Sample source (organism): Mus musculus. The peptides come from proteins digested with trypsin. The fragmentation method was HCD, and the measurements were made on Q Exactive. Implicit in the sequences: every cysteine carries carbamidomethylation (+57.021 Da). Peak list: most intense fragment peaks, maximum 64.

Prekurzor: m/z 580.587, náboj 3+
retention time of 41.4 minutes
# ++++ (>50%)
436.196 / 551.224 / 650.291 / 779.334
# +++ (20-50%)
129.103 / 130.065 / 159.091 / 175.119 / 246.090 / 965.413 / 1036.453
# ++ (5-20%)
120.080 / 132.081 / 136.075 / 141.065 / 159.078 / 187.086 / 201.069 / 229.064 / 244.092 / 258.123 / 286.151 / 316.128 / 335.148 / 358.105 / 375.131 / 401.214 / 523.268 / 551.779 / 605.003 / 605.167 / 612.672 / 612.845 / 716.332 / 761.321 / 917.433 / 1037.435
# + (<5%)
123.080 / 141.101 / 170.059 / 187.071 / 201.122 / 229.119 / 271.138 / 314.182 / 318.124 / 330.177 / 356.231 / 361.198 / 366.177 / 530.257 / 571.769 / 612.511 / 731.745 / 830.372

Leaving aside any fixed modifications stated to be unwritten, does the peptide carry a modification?
Yep: a diglycine remnant of ubiquitin on K5.

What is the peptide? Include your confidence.
1. MNESK[GG]AWEVDTCR | 99%

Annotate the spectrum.
159.091 immonium W, 175.119 y1, 201.122 internal EV-CO, 229.064 b2-NH3, 229.119 internal EV, 244.092 internal NE, 246.090 b2, 258.123 internal AW, 314.182 internal K[GG]A, 316.128 internal WE, 318.124 y2-NH3, 330.177 internal SK[GG], 335.148 y2, 358.105 b3-NH3, 375.131 b3, 401.214 internal SK[GG]A, 436.196 y3, 530.257 internal ESK[GG]A, 551.224 y4, 650.291 y5, 761.321 y6-H2O, 779.334 y6, 965.413 y7, 1036.453 y8